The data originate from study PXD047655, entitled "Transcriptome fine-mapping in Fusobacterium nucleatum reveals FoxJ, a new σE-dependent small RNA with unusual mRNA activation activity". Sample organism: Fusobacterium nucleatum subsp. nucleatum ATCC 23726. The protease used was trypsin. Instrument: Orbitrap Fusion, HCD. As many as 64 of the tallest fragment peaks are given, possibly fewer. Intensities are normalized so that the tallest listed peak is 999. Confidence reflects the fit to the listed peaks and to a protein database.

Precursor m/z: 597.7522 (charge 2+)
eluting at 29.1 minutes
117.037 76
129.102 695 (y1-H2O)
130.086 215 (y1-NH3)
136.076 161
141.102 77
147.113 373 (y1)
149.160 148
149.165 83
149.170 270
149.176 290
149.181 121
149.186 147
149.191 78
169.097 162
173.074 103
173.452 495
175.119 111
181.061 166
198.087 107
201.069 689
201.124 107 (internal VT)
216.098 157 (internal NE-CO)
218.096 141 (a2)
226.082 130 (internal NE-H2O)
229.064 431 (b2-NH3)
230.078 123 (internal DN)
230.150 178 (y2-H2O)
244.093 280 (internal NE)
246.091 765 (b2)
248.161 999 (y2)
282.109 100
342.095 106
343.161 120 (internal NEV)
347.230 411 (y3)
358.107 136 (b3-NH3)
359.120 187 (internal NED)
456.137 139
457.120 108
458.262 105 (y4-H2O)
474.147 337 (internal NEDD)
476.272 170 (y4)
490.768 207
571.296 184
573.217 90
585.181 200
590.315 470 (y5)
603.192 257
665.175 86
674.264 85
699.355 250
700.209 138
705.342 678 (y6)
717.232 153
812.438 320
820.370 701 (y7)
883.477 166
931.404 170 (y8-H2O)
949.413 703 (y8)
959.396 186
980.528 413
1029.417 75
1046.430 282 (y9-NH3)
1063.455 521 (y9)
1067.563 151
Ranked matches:
  MNEDDNEVTK	99%
Mods: none
Precursor error: +2.4 ppm
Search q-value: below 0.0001
Neutral mass: 1193.490 Da